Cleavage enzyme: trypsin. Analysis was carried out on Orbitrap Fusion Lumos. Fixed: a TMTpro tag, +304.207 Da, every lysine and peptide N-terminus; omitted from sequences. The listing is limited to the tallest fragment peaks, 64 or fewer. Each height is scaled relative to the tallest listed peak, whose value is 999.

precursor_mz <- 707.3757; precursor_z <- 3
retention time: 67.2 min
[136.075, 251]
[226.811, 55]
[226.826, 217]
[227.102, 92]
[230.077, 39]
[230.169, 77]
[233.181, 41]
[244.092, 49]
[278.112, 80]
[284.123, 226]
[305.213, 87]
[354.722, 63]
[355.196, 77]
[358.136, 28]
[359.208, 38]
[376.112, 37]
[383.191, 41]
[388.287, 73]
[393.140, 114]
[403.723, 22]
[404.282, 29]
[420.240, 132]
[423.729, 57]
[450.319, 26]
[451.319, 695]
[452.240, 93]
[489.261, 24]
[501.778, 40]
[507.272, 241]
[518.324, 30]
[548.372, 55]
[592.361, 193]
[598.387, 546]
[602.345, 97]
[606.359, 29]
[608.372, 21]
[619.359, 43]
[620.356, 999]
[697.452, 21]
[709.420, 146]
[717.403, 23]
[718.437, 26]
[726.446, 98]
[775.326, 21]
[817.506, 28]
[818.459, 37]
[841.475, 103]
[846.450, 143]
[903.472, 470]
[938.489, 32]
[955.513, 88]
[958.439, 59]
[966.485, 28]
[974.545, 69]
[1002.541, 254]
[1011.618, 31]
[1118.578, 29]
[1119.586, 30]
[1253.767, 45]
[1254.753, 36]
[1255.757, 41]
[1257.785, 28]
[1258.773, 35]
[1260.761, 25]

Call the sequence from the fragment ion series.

The 3+ precursor ion, m/z 707.3757, has neutral mass 2119.105 Da.

Start at 19.018 (water plus a proton) and follow the y series from the C-terminus:
y1 451.319: +432.301 = K(+304.21)
y2 598.387: +147.068 = F
y3 726.446: +128.059 = Q
y4 841.475: +115.029 = D
y5 955.513: +114.038 = N
y6 1118.578: +163.065 = Y
Last y -> MH+ (whole peptide): 1001.53 = an unread stretch

b series (read from the N-terminus; start 1.007, a proton):
b1 420.240: +419.233 = D with the terminal +304.21
b2 507.272: +87.032 = S
b3 620.356: +113.084 = L/I
b4 717.403: +97.047 = P
b5 846.450: +129.047 = E
b6 903.472: +57.022 = G
b7 1002.541: +99.069 = V

DSLPEGVYNDQFK matches; calculated mass 2119.108 Da. These steps cannot tell L from I.

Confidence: 0.99
Fragment annotation:
  136.08 imm Y
  227.10 int PE
  230.08 int ND
  244.09 int DQ
  278.11 int YN
  284.12 int PEG
  305.21 tag ion
  358.14 int NDQ
  383.19 int PEGV
  393.14 int YND
  420.24 b1
  451.32 y1
  489.26 b2-H2O
  507.27 b2
  592.36 a3
  598.39 y2
  602.35 b3-H2O
  620.36 b3
  709.42 y3-NH3
  717.40 b4
  726.45 y3
  818.46 a5
  841.48 y4
  846.45 b5
  903.47 b6
  938.49 y5-NH3
  955.51 y5
  974.55 a7
  1002.54 b7
  1118.58 y6
  1119.59 y6 iso1